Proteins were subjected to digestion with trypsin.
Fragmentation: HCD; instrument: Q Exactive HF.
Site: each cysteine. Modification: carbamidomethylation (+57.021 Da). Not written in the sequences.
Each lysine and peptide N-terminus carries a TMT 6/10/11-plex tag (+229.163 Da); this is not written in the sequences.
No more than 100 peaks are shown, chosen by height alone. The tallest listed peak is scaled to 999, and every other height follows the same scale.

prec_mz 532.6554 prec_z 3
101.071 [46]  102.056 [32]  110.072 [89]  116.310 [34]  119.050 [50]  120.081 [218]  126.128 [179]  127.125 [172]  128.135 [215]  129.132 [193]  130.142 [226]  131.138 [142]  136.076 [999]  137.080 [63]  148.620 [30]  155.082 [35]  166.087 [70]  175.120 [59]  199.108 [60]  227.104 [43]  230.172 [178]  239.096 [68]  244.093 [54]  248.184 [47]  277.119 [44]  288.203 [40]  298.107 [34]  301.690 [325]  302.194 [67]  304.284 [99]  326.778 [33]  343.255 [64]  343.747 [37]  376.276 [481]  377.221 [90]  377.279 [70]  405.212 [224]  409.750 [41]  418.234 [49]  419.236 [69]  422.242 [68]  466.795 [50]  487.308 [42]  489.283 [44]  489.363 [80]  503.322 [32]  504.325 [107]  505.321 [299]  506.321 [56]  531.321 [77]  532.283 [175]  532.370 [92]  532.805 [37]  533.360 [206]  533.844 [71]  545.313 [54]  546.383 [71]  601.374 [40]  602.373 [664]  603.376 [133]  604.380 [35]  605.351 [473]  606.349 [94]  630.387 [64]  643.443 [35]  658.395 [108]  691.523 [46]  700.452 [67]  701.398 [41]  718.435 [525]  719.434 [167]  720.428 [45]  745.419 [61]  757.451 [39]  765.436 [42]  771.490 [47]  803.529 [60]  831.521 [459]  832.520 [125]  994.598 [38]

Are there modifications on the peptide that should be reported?
None to report.

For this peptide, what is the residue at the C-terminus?
K (lysine).

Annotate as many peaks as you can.
376.28	y1
505.32	y2
602.37	y3
301.69	y3^2
765.44	y4
343.26	b1
605.35	b3
718.44	b4
831.52	b5
487.31	y2-H2O
803.53	a5
199.11	internal-PE-CO
227.10	internal-PE
102.06	imm E
120.08	imm F
136.08	imm Y
230.17	intact tag
126.13	reporter
127.13	reporter
128.14	reporter
129.13	reporter
130.14	reporter
131.14	reporter
137.08	imm Y isotope
302.19	y3^2 isotope
377.28	y1 isotope
506.32	y2 isotope
603.38	y3 isotope
604.38	y3 2nd isotope
606.35	b3 isotope
719.43	b4 isotope
832.52	b5 isotope

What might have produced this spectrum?
LFDLLYPEK [99%]

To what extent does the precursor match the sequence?
Error in ppm: +4.2 (calculated m/z 532.6532).

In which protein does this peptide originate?
Mediator of RNA polymerase II transcription subunit 23 (Med23, Q5EB59), residues 398 to 406; number of other genes with the same peptide: 1.

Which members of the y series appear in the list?
y1, y2, y3 and y4.